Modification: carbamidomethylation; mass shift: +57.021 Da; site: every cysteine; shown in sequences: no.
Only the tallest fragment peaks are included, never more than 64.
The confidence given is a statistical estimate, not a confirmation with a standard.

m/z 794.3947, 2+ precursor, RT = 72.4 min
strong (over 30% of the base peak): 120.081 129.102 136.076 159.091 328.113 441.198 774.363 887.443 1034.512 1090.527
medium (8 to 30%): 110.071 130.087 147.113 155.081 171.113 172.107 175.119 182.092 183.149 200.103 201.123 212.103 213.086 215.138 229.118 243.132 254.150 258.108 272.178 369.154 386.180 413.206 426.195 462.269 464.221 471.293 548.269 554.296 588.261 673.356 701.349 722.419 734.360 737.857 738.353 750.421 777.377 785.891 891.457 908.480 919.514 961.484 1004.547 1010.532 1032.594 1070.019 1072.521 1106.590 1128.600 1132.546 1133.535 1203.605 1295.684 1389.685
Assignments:
147.113	y1
548.269	y5
774.363	y7
887.443	y8
1034.512	y9
737.857	y13^2
441.198	b4
701.349	b6
129.102	y1-18
130.087	y1-17
183.149	a2
413.206	a4
673.356	a6
785.891	parent-17^2
328.113	internal-PDD
471.293	internal-LFLP
120.081	imm F
738.353	y13^2 M+1
Candidate: IPDDLFLPEGENTK [fairly confident]
Mods: none
Elemental formula: C71H110N16O25
Calculated mass: 1586.7828 Da
Share of listed intensity explained: 39%
Cleavages seen: 7 of 13
Order not shown by the fragments: P2-D4, P8-E9, G10-T13

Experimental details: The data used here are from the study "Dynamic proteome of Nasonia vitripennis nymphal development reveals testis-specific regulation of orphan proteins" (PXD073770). The sample material stems from Nasonia vitripennis. Enzyme used for proteolysis: trypsin. The mass spectrometer used for acquisition was Q Exactive HF.